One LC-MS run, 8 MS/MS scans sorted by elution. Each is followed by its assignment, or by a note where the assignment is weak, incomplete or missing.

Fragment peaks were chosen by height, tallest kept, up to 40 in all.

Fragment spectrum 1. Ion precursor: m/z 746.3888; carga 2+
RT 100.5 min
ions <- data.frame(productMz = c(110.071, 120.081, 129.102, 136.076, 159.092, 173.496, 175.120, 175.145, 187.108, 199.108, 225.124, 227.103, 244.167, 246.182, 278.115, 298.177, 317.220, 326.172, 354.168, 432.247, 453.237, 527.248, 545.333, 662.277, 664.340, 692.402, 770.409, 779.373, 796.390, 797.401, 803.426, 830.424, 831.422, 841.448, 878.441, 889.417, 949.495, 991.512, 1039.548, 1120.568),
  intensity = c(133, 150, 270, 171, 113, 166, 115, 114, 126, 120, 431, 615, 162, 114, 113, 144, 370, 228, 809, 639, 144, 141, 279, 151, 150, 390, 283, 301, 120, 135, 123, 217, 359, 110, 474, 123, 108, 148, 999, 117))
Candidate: (+27.99)-VPEVPTAPATDAAPK
Confidence: 0.85
Alternatives: nothing close
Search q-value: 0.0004
Explained peaks: y_2 (244.17), y_8 (770.41), y_9 (841.45), y_11 (1039.55), b_2 (225.12), b_3 (354.17), b_4 (453.24), b_10 (991.51), y_1-H2O (129.10), y_3-NH3 (298.18), a_3 (326.17), internal-PATDAA (527.25)

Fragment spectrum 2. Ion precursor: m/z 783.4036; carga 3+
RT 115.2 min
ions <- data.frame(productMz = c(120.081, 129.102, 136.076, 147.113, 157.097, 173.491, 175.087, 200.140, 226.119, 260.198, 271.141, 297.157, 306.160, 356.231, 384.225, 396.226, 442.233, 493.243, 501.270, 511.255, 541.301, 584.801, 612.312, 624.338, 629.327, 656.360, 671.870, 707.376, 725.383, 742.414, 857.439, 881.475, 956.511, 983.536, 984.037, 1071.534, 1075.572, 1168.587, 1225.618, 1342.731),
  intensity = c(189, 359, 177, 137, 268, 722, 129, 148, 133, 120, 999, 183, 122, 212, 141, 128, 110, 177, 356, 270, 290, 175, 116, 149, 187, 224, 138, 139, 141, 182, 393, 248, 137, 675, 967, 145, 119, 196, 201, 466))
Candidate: (+27.99)-IKGDVPSVGLEGPDVDLQGPEAK
Confidence: 0.80
Alternatives: nothing close
Explained peaks: y_1 (147.11), y_5 (501.27), y_6 (629.33), y_7 (742.41), y_8 (857.44), y_9 (956.51), y_10 (1071.53), y_11 (1168.59), y_11++ (584.80), y_12 (1225.62), b_4 (442.23), b_5 (541.30), b_7 (725.38), b_9 (881.48), y_1-H2O (129.10), y_2-H2O (200.14), y_6-H2O++ (306.16), b_7-H2O (707.38), internal-LQGP (396.23)

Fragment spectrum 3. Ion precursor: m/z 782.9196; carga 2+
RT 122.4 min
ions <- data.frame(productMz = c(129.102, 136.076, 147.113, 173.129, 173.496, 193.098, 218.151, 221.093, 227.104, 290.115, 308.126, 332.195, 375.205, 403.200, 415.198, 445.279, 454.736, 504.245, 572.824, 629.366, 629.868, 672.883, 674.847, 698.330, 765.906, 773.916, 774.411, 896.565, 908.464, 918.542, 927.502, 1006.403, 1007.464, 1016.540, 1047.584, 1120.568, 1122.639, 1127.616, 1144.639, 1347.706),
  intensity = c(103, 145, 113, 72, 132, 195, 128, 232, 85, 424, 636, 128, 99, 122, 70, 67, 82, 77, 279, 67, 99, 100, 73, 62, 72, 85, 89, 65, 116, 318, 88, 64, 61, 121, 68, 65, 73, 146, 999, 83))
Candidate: GYSLPEPIQLLNAK + a sodium ion in place of a proton (+21.982 Da) (site open)
Confidence: 0.90
Alternatives: nothing close
Explained peaks: y_1 (147.11), y_2 (218.15), y_3 (332.20), y_4 (445.28), y_8 (896.57), y_9 (1047.58), y_10 (1144.64), y_10++ (572.82), y_11++ (629.37), y_12++ (672.88), b_2 (221.09), b_3 (308.13), b_10 (1120.57), b_12 (1347.71), y_1-H2O (129.10), y_10-NH3 (1127.62), b_3-H2O (290.12), b_4-H2O (403.20), a_2 (193.10), prec-H2O++ (773.92), prec-NH3++ (774.41), imm. Y (136.08), y_11++ isotope (629.87)

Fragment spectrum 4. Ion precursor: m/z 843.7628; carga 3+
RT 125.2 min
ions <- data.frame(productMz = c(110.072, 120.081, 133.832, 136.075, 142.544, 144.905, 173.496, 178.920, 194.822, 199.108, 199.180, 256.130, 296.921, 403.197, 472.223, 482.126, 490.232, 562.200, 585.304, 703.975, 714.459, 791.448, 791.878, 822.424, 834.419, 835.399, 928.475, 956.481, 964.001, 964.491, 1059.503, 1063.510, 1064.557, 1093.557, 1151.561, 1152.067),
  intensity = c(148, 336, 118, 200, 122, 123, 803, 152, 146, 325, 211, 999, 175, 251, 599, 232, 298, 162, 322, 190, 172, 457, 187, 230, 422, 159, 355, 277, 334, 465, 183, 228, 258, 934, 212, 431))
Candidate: (+27.99)-GLGFSIAGGVGNQHIPGDNSIYVTK
Confidence: 0.40
Alternatives: nothing close
Explained peaks: y_10 (1093.56), y_18++ (928.48), y_19++ (964.00), b_2 (199.11), b_3 (256.13), b_4 (403.20), b_5 (490.23), b_5-H2O (472.22), b_6-H2O (585.30), imm. H (110.07), imm. F (120.08), imm. Y (136.08)

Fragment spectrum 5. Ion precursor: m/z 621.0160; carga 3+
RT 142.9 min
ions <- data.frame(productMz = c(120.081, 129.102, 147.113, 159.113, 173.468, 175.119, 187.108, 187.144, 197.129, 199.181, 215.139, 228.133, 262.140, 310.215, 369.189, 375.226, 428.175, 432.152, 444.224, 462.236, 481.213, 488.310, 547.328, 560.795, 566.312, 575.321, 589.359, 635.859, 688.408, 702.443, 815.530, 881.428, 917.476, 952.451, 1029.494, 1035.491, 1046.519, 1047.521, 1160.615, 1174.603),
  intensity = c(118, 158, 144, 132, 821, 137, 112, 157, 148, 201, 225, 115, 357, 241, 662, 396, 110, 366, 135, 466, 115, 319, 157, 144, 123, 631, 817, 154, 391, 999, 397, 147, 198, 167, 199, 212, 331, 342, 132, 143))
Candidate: K(+58.01)FQILNDEIITILDK
Confidence: 0.75
Alternatives: nothing close
Explained peaks: y_1 (147.11), y_2 (262.14), y_3 (375.23), y_4 (488.31), y_5 (589.36), y_6 (702.44), y_7 (815.53), b_3 (462.24), b_4 (575.32), b_5 (688.41), b_7 (917.48), b_8 (1046.52), y_1-H2O (129.10), b_3-H2O (444.22), b_8-NH3 (1029.49), a_1 (159.11), a_4 (547.33), internal-IT-CO (187.14), internal-IT-H2O (197.13), internal-IT (215.14), internal-LN (228.13), imm. F (120.08), b_8 isotope (1047.52)

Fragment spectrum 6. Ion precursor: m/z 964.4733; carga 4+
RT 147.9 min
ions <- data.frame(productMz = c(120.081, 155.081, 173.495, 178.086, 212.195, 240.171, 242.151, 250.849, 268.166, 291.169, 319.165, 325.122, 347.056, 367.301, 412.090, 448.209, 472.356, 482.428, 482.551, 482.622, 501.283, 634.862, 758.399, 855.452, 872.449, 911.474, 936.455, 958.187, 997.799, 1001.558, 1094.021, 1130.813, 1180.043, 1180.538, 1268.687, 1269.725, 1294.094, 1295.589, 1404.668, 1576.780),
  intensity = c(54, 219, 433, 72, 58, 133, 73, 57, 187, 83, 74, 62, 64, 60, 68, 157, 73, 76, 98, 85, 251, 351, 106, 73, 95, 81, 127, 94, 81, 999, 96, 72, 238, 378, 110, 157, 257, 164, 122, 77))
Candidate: unknown

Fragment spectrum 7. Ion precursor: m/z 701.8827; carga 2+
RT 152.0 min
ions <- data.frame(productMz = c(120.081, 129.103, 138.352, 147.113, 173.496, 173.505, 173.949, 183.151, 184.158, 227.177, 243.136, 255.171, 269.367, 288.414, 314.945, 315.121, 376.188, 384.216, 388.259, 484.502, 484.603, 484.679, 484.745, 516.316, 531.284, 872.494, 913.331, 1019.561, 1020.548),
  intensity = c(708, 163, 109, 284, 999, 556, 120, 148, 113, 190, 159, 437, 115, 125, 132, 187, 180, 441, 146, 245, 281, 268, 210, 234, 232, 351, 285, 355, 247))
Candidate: (+27.99)-LLEFDQLQLQK
Confidence: 0.90
Alternatives: nothing close
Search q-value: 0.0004
Explained peaks: y_1 (147.11), y_3 (388.26), y_4 (516.32), y_7 (872.49), y_8 (1019.56), b_2 (255.17), b_3 (384.22), b_4 (531.28), y_1-H2O (129.10), a_2 (227.18), internal-LE (243.14), imm. F (120.08)

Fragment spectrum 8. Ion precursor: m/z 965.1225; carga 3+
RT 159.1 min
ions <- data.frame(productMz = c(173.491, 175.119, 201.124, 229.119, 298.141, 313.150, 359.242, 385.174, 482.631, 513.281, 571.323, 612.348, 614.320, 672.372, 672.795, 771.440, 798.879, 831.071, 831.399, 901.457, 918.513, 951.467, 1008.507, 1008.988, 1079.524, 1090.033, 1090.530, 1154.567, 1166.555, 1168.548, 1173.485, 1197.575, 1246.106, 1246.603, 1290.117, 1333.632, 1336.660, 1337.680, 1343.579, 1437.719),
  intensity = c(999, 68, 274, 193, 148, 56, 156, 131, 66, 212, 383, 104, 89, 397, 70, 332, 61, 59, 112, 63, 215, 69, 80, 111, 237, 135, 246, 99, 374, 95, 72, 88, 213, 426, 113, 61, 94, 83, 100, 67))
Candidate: DLSSPSQYDTGVALTGLSC(+58.01)FVTPDLAR with a sodium ion in place of a proton (+21.982 Da) (unlocalised)
Confidence: 0.90
Alternatives: nothing close
Explained peaks: y_1 (175.12), y_3 (359.24), y_5 (571.32), y_6 (672.37), y_7 (771.44), y_8 (918.51), y_9 (1079.52), y_10 (1166.56), y_12 (1336.66), y_13 (1437.72), y_19++ (1008.51), y_20++ (1090.03), y_22++ (1197.58), y_23++ (1246.11), b_2 (229.12), b_11 (1173.49), b_13 (1343.58), b_3-H2O (298.14), b_4-H2O (385.17), a_2 (201.12), internal-PSQ (313.15), y_20++ isotope (1090.53), y_23++ isotope (1246.60)

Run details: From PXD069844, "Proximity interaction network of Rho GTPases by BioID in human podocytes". Origin (species): Homo sapiens. Conditions of this sample: material: immortalized podocytes, streptavidin pulldown; treatment: BioID bait Rac1; genotype: nucleotide-free mutant. The digestion used trypsin. MS/MS acquired on Orbitrap Fusion.